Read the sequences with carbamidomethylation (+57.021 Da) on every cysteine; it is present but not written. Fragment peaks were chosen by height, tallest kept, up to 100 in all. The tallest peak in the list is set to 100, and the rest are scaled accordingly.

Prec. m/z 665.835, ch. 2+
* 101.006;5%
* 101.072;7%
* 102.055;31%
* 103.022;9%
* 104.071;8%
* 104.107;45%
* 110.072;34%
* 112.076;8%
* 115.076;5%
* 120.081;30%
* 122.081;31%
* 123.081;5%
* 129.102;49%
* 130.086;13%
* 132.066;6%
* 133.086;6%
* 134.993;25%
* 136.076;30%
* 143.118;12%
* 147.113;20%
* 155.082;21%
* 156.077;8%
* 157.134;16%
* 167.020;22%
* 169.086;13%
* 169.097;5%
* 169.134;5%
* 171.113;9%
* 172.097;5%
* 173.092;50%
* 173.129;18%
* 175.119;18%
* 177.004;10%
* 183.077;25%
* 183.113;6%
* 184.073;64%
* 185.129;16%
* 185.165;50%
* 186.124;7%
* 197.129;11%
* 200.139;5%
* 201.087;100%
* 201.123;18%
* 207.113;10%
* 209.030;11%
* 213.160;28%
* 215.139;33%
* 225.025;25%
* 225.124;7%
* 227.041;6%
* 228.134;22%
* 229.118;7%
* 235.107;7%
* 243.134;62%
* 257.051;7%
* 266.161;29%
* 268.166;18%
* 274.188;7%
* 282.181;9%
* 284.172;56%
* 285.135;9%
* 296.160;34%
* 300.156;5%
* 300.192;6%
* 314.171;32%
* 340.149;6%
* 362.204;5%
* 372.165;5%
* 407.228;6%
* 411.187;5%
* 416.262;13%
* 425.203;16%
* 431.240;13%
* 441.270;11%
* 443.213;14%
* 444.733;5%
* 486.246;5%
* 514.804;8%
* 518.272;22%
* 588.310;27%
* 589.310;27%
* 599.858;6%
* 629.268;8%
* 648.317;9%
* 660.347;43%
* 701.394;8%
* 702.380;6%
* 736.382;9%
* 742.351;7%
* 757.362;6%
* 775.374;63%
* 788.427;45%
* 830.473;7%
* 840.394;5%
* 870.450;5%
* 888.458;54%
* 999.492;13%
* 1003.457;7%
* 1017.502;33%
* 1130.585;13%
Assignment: EALELDAASFHK
Assignment confidence: 99%
Could also be: none close
Chemical formula: C59H91N15O20; Calculated monoisotopic mass: 1329.6565 Da; Matched intensity: 56%; Observed mass: 1329.655 Da; Peptide ends: one end was not made by the enzyme; Order taken from the database: E1-A2
Annotation: 147.113 (y1) | 284.172 (y2) | 431.240 (y3) | 518.272 (y4) | 589.310 (y5) | 660.347 (y6) | 775.374 (y7) | 888.458 (y8) | 444.733 (y8 2+) | 1017.502 (y9) | 1130.585 (y10) | 201.087 (b2) | 314.171 (b3) | 443.213 (b4) | 129.102 (y1-H2O) | 130.086 (y1-NH3) | 266.161 (y2-H2O) | 757.362 (y7-H2O) | 870.450 (y8-H2O) | 999.492 (y9-H2O) | 183.077 (b2-H2O) | 296.160 (b3-H2O) | 425.203 (b4-H2O) | 102.055 (a1) | 173.092 (a2) | 157.134 (int. AL-CO) | 185.129 (int. AL) | 201.123 (int. LD-CO) | 207.113 (int. SF-CO) | 215.139 (int. LE-CO) | 225.124 (int. LE-H2O) | 229.118 (int. LD) | 235.107 (int. SF) | 243.134 (int. LE) | 285.135 (int. FH) | 300.156 (int. LDA) | 372.165 (int. SFH) | 110.072 (imm H) | 120.081 (imm F)

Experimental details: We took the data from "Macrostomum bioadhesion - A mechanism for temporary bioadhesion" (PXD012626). The origin of the sample is Macrostomum lignano. Protease used: trypsin. Instrument: Q Exactive, HCD.